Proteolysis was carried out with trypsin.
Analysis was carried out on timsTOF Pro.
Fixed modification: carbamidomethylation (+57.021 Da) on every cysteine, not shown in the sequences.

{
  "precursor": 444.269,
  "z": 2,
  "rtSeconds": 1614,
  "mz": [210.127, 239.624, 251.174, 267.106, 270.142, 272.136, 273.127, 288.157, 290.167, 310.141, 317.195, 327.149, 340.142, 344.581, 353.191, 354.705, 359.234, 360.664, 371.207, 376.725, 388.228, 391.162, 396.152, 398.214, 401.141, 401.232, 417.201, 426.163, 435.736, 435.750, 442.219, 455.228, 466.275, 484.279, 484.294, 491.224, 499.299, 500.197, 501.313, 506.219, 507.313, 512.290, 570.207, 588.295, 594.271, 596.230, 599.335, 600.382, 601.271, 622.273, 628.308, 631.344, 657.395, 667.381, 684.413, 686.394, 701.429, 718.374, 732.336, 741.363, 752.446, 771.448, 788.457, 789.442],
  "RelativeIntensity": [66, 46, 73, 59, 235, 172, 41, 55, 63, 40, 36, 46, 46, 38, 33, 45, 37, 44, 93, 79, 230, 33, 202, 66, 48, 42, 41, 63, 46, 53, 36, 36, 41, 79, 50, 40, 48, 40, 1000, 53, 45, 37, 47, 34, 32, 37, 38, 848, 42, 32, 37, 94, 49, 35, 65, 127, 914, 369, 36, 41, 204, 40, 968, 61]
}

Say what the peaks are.
y3 +VNR = 388.228 | y4 +L = 501.313 | y5 +V = 600.382 | y6 +T = 701.429 | y7 +S = 788.457 | b3 +VST = 288.157 | y2-NH3 = 272.136 | y3-NH3 = 371.207 | y4-NH3 = 484.294 | b3-H2O = 270.142 | p-NH3++ = 435.750

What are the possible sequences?
1. VSTVLVNR | 99%

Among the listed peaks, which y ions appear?
y3, y4, y5, y6 and y7.